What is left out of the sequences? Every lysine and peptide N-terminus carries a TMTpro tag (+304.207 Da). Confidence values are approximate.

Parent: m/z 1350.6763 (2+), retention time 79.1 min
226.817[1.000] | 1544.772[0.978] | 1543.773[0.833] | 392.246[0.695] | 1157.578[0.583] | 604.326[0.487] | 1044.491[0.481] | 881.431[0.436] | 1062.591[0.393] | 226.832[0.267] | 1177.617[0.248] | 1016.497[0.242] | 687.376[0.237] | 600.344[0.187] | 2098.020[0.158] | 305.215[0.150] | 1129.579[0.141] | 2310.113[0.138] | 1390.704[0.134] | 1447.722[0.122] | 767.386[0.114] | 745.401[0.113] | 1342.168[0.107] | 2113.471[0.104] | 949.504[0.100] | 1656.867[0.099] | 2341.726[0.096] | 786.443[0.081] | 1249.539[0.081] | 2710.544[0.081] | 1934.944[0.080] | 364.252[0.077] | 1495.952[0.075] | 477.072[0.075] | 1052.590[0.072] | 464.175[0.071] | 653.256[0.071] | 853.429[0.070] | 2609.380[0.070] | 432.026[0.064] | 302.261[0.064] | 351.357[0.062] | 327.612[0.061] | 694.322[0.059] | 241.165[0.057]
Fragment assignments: 600.344 y5, 687.376 y6, 786.443 y7, 949.504 y8, 1062.591 y9, 1177.617 y10, 1543.773 y14, 1656.867 y15, 392.246 b1, 604.326 b3, 767.386 b4, 881.431 b5, 1044.491 b6, 1157.578 b7, 1390.704 b10-H2O, 364.252 a1, 853.429 a5, 1016.497 a6, 1129.579 a7, 1342.168 precursor-NH3++, 653.256 int(PDYNY), 305.215 tag ion, 1544.772 y14 isotope
Leading candidate: SPDYNYLPGPDDIYVSPSQIR - firm, 99%
Modified residues: only the fixed ones; Calculated monoisotopic mass: 2699.3404 Da; Cleavages seen: 12 of 20; Protein match: Transcription termination factor Rho (rho, Q6MRL2); Species: Bdellovibrio bacteriovorus; Measured neutral mass: 2699.338 Da

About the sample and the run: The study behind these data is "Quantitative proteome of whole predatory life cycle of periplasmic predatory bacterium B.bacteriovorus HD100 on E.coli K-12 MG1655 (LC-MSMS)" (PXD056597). Taxonomy: Bdellovibrio bacteriovorus HD100. Conditions of this sample: strain: HD100 and K-12 MG1655; material: cell pellet; genotype: wild type; medium: Ca/HEPES buffer. Proteolysis was carried out with trypsin. The measurements were made on Orbitrap Fusion Lumos.